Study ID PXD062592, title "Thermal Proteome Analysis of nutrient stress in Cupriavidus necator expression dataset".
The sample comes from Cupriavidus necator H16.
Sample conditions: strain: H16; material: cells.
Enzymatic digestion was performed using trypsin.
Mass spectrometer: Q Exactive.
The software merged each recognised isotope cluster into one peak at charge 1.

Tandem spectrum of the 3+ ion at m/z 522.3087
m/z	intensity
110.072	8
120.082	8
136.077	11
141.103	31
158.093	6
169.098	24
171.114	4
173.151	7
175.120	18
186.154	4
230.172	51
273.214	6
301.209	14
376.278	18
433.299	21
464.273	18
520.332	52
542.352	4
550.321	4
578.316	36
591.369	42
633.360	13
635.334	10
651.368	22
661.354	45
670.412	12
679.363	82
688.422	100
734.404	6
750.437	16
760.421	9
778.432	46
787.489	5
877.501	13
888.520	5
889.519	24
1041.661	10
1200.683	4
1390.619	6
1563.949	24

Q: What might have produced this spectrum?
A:
1. (+229.16)-AYNTVVPASGK(+229.16) [confident]

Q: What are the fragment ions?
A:
imm. Y: 136.077
internal PA-CO: 141.103
internal PA: 169.098
cleaved tag: 230.172
a_1: 273.214
b_1: 301.209
y_1: 376.278
y_2: 433.299
b_2: 464.273
y_3: 520.332
a_3: 550.321
b_3: 578.316
y_4: 591.369
a_4: 651.368
b_4-H2O: 661.354
y_5-H2O: 670.412
b_4: 679.363
y_5: 688.422
a_5: 750.437
b_5-H2O: 760.421
b_5: 778.432
y_6: 787.489
b_6: 877.501

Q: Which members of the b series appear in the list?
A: b1, b2, b3, b4, b5 and b6.

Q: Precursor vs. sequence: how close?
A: The computed m/z is 522.3082; the error is therefore +1.0 ppm.

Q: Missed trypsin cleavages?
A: The peptide contains none.